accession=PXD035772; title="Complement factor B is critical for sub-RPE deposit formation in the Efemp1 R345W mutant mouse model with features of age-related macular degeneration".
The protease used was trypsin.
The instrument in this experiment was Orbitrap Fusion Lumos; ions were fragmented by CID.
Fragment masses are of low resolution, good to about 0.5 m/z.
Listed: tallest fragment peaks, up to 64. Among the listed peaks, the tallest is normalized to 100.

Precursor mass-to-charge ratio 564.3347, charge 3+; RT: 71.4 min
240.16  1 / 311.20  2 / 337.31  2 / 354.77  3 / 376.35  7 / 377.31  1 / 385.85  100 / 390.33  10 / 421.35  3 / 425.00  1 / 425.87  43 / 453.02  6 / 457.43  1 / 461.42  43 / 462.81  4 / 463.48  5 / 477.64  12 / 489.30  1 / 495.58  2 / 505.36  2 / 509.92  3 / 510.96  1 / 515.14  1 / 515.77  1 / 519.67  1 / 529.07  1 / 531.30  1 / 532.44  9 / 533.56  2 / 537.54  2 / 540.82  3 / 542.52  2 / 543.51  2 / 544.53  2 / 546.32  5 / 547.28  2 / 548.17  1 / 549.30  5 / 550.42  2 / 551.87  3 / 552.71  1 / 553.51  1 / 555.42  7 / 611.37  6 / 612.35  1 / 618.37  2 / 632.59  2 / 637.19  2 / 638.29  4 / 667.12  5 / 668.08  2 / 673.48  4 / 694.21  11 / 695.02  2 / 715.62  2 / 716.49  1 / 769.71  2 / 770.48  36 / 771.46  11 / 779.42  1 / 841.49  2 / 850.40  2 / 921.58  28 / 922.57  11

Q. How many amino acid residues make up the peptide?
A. Residues: 14.

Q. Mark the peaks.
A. 385.85 -> y5²⁺; 461.42 -> b9²⁺; 425.87 -> b8²⁺; 770.48 -> y5; 921.58 -> b9; 922.57 -> b9 iso1; 771.46 -> y5 iso1; 390.33 -> b7²⁺; 376.35 -> y1; 611.37 -> b5; 673.48 -> y4; 421.35 -> y6²⁺; 540.82 -> y9²⁺; 509.92 -> b10²⁺; 612.35 -> b5 iso1; 377.31 -> y1 iso1

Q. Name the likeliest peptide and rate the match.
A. [TMT6plex]-AAPAAPAAAPPAEK[TMT6plex]
Match probability: 99%
Other candidates: none

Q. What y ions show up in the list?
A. y1, y4, y5, y6 and y9.

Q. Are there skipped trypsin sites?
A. There are none.